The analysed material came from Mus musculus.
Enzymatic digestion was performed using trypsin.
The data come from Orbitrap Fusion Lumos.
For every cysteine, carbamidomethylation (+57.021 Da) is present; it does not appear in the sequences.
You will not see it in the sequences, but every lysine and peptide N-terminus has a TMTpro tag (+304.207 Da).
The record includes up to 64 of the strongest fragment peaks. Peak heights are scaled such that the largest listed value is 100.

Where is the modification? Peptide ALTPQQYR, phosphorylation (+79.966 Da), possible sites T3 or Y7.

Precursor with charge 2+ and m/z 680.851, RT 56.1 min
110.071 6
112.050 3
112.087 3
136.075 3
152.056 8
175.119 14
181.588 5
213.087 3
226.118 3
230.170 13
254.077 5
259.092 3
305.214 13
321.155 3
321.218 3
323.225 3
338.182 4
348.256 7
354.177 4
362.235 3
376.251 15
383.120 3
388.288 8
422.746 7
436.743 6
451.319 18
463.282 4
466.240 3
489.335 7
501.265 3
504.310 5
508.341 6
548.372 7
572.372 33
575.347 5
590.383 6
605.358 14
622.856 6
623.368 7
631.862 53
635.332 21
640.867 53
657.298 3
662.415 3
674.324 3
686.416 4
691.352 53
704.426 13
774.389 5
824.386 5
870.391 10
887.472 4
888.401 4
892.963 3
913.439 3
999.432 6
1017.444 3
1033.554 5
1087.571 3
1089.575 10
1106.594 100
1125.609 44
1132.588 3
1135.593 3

Localized to T3: ALT[+79.9663]PQQYR. It is T3, and not Y7, that fits y2 at 338.182, y3 at 466.240 and y5 at 691.352.

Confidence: 0.99
Peak labels: imm R-17 112.087; imm Y 136.075; y1 175.119; cleaved tag 305.214; y2-17 321.155; y2 338.182; a1 348.256; int PQQ 354.177; b1 376.251; y3 466.240; b2 489.335; b3-98 572.372; prec-98^2 631.862; y5-17 674.324; y5 691.352; y6-98 774.389; y7-98 887.472